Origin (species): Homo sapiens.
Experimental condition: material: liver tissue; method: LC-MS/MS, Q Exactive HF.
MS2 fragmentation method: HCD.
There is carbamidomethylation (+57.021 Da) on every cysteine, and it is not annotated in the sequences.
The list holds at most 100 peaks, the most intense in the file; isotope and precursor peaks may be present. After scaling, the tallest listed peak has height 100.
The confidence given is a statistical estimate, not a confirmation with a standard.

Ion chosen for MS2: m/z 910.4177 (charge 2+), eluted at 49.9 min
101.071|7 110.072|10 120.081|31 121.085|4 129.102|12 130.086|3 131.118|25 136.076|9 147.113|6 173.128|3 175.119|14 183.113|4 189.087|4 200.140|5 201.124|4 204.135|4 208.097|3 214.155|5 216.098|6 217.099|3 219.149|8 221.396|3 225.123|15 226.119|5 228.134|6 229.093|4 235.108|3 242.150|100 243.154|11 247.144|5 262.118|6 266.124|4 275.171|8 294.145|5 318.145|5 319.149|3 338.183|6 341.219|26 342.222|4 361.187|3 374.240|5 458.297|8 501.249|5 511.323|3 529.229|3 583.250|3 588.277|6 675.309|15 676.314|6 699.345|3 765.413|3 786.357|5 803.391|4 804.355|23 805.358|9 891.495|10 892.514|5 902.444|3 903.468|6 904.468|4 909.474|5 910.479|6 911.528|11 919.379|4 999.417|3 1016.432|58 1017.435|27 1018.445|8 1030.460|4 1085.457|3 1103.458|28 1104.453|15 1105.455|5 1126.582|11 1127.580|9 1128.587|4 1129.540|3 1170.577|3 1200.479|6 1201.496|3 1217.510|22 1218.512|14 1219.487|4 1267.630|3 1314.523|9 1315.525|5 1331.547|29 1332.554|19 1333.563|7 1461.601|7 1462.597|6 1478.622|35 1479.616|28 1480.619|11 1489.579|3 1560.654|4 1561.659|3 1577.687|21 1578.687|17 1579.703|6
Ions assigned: 175.119 [y1+], 338.183 [y2+], 501.249 [y3+], 588.277 [y4+], 675.309 [y5+], 804.355 [y6+], 919.379 [y7+], 1016.432 [y8+], 1103.458 [y9+], 1217.510 [y10+], 1331.547 [y11+], 1478.622 [y12+], 1577.687 [y13+], 242.150 [b2+], 341.219 [b3+], 999.417 [y8-NH3+], 1085.457 [y9-H2O+], 1200.479 [y10-NH3+], 1314.523 [y11-NH3+], 1461.601 [y12-NH3+], 1560.654 [y13-NH3+], 225.123 [b2-NH3+], 699.345 [b6-NH3+], 214.155 [a2+], 200.140 [int. QV-CO], 219.149 [int. VF-CO], 228.134 [int. QV], 229.093 [int. NN], 247.144 [int. VF], 262.118 [int. FN], 361.187 [int. VFN], 101.071 [imm Q], 120.081 [imm F], 136.076 [imm Y], 121.085 [imm F M+1], 243.154 [b2+ M+1], 342.222 [b3+ M+1], 676.314 [y5+ M+1], 805.358 [y6+ M+1], 1017.435 [y8+ M+1], 1018.445 [y8+ M+2], 1104.453 [y9+ M+1], 1105.455 [y9+ M+2], 1218.512 [y10+ M+1], 1315.525 [y11-NH3+ M+1], 1332.554 [y11+ M+1], 1333.563 [y11+ M+2], 1462.597 [y12-NH3+ M+1], 1479.616 [y12+ M+1], 1480.619 [y12+ M+2], 1561.659 [y13-NH3+ M+1], 1578.687 [y13+ M+1], 1579.703 [y13+ M+2]
Ranking:
  LQVFNNSPDESSYYR picked at isotope +1 (good, 90%)
Formula: C80H115N21O28
Theoretical neutral mass: 1817.8220 Da
Backbone bonds with an ion: 13 of 14
Observed mass: 1818.821 Da (M+1 peak)
Order taken from the database: L1-Q2